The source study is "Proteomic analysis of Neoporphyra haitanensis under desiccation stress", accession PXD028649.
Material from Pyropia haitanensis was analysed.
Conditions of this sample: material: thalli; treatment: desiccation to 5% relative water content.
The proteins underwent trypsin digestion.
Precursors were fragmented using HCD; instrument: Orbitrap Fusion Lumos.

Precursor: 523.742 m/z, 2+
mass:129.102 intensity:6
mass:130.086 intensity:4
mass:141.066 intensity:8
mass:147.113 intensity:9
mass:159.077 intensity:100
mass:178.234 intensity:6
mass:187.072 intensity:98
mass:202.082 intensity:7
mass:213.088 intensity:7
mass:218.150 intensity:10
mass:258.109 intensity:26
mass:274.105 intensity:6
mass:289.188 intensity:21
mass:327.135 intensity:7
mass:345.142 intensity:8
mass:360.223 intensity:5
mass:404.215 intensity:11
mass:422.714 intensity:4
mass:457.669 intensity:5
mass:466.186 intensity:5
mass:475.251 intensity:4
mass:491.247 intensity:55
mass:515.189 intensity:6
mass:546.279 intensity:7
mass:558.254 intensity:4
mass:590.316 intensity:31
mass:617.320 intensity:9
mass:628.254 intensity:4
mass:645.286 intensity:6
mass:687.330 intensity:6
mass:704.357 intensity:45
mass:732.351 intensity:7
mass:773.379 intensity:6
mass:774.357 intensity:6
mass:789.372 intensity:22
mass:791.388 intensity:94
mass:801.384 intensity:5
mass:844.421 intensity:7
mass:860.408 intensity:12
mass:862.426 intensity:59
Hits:
#1 ADAAGDAAEGAK: 98%
PTMs: none; Bonds covered: 7 of 11; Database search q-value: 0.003; Protein: Uncharacterized protein (I4F81_001470, A0ACC3BLM8); Observed mass: 1045.469 Da; Peptide ends: one end was not made by the enzyme; Order not shown by the fragments: A1-D2, A4-D6, E9-G10
Assigned peaks: 129.102 y1-H2O, 130.086 y1-NH3, 147.113 y1, 159.077 a2, 187.072 b2, 218.150 y2, 258.109 b3, 404.215 y4, 475.251 y5, 546.279 y6, 789.372 y9, 860.408 y10